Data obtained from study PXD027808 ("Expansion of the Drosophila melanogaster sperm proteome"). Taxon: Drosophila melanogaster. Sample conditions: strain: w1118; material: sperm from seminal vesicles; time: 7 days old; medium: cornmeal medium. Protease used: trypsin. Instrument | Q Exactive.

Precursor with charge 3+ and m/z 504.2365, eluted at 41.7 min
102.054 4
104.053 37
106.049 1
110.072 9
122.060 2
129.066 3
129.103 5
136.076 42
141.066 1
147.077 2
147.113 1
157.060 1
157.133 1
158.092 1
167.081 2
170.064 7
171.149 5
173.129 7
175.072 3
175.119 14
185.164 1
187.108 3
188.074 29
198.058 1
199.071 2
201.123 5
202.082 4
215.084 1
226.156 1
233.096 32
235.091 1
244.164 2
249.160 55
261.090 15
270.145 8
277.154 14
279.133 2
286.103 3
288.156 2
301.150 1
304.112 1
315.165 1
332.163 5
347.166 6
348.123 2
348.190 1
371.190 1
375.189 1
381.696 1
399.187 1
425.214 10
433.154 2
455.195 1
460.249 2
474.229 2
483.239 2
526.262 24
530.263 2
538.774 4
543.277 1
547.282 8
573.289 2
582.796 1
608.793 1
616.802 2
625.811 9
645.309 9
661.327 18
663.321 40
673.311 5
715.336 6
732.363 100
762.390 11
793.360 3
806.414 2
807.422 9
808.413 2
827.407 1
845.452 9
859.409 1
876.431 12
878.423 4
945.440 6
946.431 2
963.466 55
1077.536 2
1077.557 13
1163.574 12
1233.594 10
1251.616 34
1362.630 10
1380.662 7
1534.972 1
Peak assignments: 175.119 (y1), 425.214 (y3), 526.262 (y4), 663.321 (y5), 332.163 (y5²⁺), 762.390 (y6), 381.696 (y6²⁺), 876.431 (y7), 963.466 (y8), 538.774 (y9²⁺), 1163.574 (y10), 625.811 (y11²⁺), 261.090 (b2), 348.123 (b3), 158.092 (y1-NH3), 645.309 (y5-H2O), 859.409 (y7-NH3), 946.431 (y8-NH3), 530.263 (y9-NH3²⁺), 573.289 (y10-H2O²⁺), 1233.594 (y11-NH3), 616.802 (y11-H2O²⁺), 1362.630 (y12-NH3), 233.096 (a2), 147.077 (int. SS-CO), 157.060 (int. SS-H2O), 173.129 (int. SL-CO), 175.072 (int. SS), 201.123 (int. SL), 202.082 (int. SN), 270.145 (int. SSL-H2O), 286.103 (int. ESS-H2O), 288.156 (int. SSL), 301.150 (int. SNV), 304.112 (int. ESS), 315.165 (int. LSN), 375.189 (int. SSLS), 102.054 (immonium E), 104.053 (immonium M), 110.072 (immonium H), 136.076 (immonium Y)
First choice: MESSLSNVHTSYR
Confidence in the match: 0.99
Lower-ranked matches: -
Modified residues: none
Chemical formula: C62H99N19O23S
Monoisotopic mass: 1509.6882 Da
Intensity explained: 51%
Backbone bonds with an ion: 10 of 12
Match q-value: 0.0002
From protein: Male fertility factor kl5 (kl-5, Q5LJN5)
Location: 4047-4059
Taxon: Drosophila melanogaster
Measured neutral mass: 1509.688 Da
Probably mixed in: YIANSLGDR (2+), giving 277.154 (b2), 347.166 (y3), 348.190 (b3), 460.249 (y4), 547.282 (y5), 661.327 (y6), 732.363 (y7), 845.452 (y8)